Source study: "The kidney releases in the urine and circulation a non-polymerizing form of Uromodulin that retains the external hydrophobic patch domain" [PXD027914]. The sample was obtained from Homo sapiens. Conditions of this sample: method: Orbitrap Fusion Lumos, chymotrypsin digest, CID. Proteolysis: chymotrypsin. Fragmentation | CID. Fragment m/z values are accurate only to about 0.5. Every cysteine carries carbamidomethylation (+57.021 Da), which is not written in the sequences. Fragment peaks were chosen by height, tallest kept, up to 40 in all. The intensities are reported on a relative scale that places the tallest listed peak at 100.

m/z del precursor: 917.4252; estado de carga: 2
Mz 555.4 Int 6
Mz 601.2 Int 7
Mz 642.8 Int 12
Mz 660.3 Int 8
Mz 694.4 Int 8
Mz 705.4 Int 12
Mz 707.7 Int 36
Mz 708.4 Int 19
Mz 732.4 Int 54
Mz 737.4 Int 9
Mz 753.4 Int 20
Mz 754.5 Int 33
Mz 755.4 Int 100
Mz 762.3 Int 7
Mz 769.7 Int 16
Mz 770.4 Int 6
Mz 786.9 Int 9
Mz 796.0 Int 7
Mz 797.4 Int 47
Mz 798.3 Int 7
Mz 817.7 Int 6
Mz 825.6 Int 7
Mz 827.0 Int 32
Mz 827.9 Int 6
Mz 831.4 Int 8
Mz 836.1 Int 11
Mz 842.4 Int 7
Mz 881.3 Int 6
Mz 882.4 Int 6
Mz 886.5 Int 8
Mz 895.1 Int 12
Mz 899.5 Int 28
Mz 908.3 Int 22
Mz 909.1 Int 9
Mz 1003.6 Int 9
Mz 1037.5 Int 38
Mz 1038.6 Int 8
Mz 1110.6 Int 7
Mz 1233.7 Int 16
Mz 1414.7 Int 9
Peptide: RFSPATHPSEGLEENY (0.90)
Modified residues: none
Elemental formula: C80H116N22O28
Monoisotopic mass: 1832.8329 Da
Mass error: +1.6 ppm
Matched intensity: 27%
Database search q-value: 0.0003
From protein: Plasminogen (PLG, P00747)
Position in protein: 136-151
Taxon: Homo sapiens
Order taken from the database: R1-T6, P8-E10, G11-E13, E14-N15
Fragment ions: 1037.5: y9+, 660.3: b6+, 797.4: b7+, 1110.6: b10+, 705.4: b13++, 827.0: b15++, 908.3: parent-H2O++, 798.3: b7+ isotope, 1038.6: y9+ isotope